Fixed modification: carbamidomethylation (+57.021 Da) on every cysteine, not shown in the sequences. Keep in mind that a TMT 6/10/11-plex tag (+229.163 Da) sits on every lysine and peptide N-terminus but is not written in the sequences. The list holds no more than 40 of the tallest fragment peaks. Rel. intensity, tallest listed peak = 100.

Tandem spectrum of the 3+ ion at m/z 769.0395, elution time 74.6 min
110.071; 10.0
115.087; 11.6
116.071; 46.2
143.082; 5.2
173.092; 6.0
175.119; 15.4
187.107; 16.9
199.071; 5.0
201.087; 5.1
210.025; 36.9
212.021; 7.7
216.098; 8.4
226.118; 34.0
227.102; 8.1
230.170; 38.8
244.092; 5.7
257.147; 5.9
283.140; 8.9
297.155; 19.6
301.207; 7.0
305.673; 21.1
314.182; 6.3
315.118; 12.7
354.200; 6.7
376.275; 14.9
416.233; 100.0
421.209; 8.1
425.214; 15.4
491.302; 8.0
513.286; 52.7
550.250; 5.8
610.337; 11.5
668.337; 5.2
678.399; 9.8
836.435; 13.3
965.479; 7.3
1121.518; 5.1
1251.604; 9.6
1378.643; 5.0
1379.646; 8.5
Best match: ADPPPEESQAPQAQTAAAEAP (confidence 0.90)
Monoisotopic mass: 2304.1073 Da; Bond coverage: 9 of 20; Protein: Protein Wiz (WIZ, O95785); Residues: 1631-1651; Measured neutral mass: 2304.097 Da; Order not shown by the fragments: P5-E6, S8-A10, P11-E19
Matched peaks: 115.087 is internal-AA-CO, 116.071 is y1, 143.082 is internal-AA, 173.092 is internal-TA, 187.107 is y2, 201.087 is internal-AE, 216.098 is internal-SQ, 226.118 is internal-PQ, 227.102 is internal-PE, 230.170 is cleaved tag, 297.155 is internal-QAP, 301.207 is b1, 416.233 is b2, 421.209 is internal-PPPE, 425.214 is internal-QAPQ, 513.286 is b3, 550.250 is internal-PPPEE, 610.337 is b4, 836.435 is b6, 965.479 is b7, 1251.604 is b10

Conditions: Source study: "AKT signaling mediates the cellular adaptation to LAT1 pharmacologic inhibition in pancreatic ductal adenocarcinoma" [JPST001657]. The origin of the sample is Homo sapiens. Digestion of the proteins employed trypsin. Spectrometer: Q Exactive.